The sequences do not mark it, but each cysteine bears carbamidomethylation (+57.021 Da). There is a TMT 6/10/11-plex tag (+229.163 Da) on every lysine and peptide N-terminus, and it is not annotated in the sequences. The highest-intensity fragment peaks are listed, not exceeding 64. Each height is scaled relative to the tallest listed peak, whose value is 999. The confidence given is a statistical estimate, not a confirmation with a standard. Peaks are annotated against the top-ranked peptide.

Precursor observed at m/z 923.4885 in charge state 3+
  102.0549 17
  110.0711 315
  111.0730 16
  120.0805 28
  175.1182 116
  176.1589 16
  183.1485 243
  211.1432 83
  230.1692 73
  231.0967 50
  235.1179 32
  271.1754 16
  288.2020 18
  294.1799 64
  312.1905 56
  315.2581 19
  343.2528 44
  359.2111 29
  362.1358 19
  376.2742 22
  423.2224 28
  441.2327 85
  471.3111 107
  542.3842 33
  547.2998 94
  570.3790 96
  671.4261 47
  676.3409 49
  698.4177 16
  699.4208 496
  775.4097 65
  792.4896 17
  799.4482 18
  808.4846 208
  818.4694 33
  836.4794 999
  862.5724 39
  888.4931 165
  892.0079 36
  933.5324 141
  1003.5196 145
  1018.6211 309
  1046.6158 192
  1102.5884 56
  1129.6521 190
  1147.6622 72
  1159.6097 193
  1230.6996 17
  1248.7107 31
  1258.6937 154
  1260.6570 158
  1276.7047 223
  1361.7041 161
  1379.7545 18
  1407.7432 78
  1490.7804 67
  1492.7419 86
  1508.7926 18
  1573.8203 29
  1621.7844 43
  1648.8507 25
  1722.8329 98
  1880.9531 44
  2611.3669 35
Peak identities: 175.1182 [y1], 288.2020 [y2], 547.2998 [y4], 676.3409 [y5], 775.4097 [y6], 888.4931 [y7], 1003.5196 [y8], 1102.5884 [y9], 1159.6097 [y10], 1260.6570 [y11], 1361.7041 [y12], 1492.7419 [y13], 1621.7844 [y14], 1722.8329 [y15], 343.2528 [b1], 471.3111 [b2], 570.3790 [b3], 699.4208 [b4], 836.4794 [b5], 933.5324 [b6], 1046.6158 [b7], 1147.6622 [b8], 1276.7047 [b9], 1407.7432 [b10], 1508.7926 [b11], 1880.9531 [b15], 271.1754 [y2-NH3], 818.4694 [b5-H2O], 1129.6521 [b8-H2O], 1258.6937 [b9-H2O], 1490.7804 [b11-H2O], 1648.8507 [b13-H2O], 315.2581 [a1], 542.3842 [a3], 671.4261 [a4], 808.4846 [a5], 1018.6211 [a7], 1248.7107 [a9], 1379.7545 [a10], 183.1485 [int PI-CO], 211.1432 [int PI], 231.0967 [int TE], 235.1179 [int HP], 294.1799 [int PIT-H2O], 312.1905 [int PIT], 362.1358 [int TEM], 441.2327 [int PITE], 102.0549 [imm(E)], 110.0711 [imm(H)], 230.1692 [tag ion], 111.0730 [imm(H) isotope]
Best match: LQVEHPITEMTTGVDIVEQMIR - 0.99
Modifications: only the fixed ones
Bond coverage: 20 of 21
From protein: Propionyl-CoA carboxylase alpha chain, mitochondrial (NEMVEDRAFT_v1g171935, A7SLP5)
Protein positions: 329-350
Species: Nematostella vectensis
Neutral mass: 2767.444 Da

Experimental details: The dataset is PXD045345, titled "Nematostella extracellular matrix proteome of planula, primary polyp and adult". Derived from Nematostella vectensis. Proteins were proteolysed with trypsin. Instrument of acquisition: Q Exactive.